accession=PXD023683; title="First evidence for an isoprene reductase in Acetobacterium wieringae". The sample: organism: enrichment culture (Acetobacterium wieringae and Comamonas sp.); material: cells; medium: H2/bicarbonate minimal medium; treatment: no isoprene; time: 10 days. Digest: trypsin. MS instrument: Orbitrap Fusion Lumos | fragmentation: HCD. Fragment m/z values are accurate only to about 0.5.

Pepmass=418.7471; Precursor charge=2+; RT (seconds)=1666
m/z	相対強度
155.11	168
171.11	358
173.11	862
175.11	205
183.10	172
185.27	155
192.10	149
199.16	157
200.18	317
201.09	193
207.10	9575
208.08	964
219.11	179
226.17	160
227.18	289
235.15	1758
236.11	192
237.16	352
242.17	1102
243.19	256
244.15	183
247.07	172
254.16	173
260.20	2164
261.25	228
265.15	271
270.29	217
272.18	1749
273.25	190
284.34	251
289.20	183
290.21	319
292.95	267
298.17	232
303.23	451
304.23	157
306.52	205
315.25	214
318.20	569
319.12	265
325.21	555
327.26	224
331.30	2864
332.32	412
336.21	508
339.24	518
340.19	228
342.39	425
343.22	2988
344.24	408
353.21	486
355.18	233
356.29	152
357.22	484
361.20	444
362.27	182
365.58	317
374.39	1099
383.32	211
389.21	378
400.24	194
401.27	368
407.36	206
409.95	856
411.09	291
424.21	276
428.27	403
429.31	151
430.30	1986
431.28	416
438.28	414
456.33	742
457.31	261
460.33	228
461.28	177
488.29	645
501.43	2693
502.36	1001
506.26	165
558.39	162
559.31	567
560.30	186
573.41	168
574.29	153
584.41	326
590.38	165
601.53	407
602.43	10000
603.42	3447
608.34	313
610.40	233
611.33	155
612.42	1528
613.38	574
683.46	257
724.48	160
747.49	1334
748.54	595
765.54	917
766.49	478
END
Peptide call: AYTAVALK [confident, 99%]
Chemical formula: C39H65N9O11
Theoretical neutral mass: 835.4804 Da
Precursor mass error: -0.8 ppm
What each peak is: {"a2": 207.10, "b2": 235.15, "y2-H2O": 242.17, "y2": 260.20, "b3-H2O": 318.20, "y3": 331.30, "b3": 336.21, "y7-H2O++": 374.39, "b4-H2O": 389.21, "prec-H2O++": 409.95, "y4": 430.30, "y4 isotope": 431.28, "b5-H2O": 488.29, "y5": 501.43, "y5 isotope": 502.36, "b6-H2O": 559.31, "b6-H2O isotope": 560.30, "y6-H2O": 584.41, "y6": 602.43, "y6 isotope": 603.42, "y7-H2O": 747.49, "y7": 765.54, "y7 isotope": 766.49}